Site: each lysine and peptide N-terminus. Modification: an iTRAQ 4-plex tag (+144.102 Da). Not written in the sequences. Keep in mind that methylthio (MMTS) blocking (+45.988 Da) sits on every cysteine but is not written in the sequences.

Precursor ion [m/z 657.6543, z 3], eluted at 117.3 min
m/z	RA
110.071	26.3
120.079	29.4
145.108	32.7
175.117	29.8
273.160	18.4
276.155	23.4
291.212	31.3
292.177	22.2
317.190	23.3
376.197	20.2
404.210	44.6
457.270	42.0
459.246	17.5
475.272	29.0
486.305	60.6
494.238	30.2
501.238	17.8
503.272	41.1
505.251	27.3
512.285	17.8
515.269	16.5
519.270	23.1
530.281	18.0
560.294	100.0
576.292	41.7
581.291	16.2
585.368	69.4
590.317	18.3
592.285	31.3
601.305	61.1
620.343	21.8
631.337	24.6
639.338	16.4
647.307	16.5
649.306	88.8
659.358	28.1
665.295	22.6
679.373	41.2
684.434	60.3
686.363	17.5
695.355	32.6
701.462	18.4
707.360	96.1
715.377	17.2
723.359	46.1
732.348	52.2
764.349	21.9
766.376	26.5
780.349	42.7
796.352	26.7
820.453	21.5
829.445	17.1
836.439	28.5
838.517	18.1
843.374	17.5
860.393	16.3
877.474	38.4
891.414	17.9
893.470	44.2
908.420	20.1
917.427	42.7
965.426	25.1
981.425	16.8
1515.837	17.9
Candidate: MQVGFIGLGQM[+15.9949]GSGMAAR (likely); M[+15.9949]QVGFIGLGQMGSGMAAR (unlikely)
The site of the modification is ambiguous.
Protein match: NAD(P)-dependent oxidoreductase (DN052_07925, A0A2W1KPB3)
Position in protein: 1-18
Taxon: Acidithiobacillus ferrooxidans
Interpreted peaks (top candidate):
b4	560.294
b5	707.360
y7	649.306
y8-CH4SO	732.348
b2	404.210
y10-CH4SO	917.427
a5	679.373
b3	503.272
b7	877.474
cleaved tag	145.108
y6	592.285
y1	175.117
immonium F	120.079
y5	505.251
y8	796.352
b1	276.155
y3	317.190
b6	820.453
y10	981.425

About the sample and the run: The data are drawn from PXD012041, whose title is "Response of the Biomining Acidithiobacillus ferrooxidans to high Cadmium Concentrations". The biological material was derived from Acidithiobacillus ferrooxidans ATCC 53993. The study asks how the biomining acidophile Acidithiobacillus ferrooxidans ATCC 53993 copes with high cadmium concentrations. Cells grown without cadmium, cells adapted to 100 mM CdSO4 and cells given a 60 min shock in 75 mM CdSO4 were compared by iTRAQ 4-plex quantitative proteomics. The three labelled samples were pooled into one mix, which was injected three times as technical replicates. Recorded for this sample: strain: ATCC 53993; material: cells; itraq mix: control (114), adapted to 100 mM CdSO4 (115), 60 min shock in 75 mM CdSO4 (116). Digestion protease: trypsin. Instrument | TripleTOF 5600.